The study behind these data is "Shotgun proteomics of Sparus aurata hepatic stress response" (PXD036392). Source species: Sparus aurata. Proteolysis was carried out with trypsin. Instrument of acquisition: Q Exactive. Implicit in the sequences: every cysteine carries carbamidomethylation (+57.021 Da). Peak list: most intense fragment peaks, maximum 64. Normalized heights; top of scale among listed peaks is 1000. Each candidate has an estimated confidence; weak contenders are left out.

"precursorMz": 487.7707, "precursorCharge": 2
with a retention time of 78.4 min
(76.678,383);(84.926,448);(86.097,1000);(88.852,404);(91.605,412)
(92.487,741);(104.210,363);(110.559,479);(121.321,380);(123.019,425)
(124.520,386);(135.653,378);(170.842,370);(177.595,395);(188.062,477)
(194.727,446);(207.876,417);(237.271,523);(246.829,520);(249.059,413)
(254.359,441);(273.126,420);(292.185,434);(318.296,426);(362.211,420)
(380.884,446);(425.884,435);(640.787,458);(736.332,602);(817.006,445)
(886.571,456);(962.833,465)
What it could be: {"RVVEEMVL": 0.60}
Precursor neutral mass: 973.527 Da
Labelled peaks:
mz,ion
86.097,imm L/I
362.211,y3